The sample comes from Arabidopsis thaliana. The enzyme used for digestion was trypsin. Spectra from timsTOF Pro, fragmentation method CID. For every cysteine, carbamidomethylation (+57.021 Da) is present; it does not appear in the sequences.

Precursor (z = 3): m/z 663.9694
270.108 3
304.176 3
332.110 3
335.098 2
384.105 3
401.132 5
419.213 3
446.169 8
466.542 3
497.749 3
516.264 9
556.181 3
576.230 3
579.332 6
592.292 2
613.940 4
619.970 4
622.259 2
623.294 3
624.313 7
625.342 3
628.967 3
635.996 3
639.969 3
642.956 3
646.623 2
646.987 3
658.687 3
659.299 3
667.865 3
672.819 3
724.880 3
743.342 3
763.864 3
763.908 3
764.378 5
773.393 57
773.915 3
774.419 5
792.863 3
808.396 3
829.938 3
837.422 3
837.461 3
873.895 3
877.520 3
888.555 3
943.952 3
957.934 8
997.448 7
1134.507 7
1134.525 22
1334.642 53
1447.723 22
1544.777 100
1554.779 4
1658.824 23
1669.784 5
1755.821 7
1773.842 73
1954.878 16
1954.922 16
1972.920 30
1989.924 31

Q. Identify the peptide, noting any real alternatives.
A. SEDNPLSLHCEEKFER, probability 99%

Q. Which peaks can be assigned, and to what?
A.
332.110  b(3)
419.213  y(6)++
579.332  y(4)
624.313  y(9)++
659.299  y(10)-NH3++
743.342  b(7)
764.378  y(12)-NH3++
837.422  y(6)
997.448  y(7)
1134.507  y(8)
1334.642  y(10)
1447.723  y(11)
1544.777  y(12)
1658.824  y(13)
1755.821  y(14)-H2O
1773.842  y(14)
1989.924  p

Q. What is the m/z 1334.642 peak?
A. The annotation at m/z 1334.642 is y(10), which stands for the last 10 residues (SLHCEEKFER), charge 1+.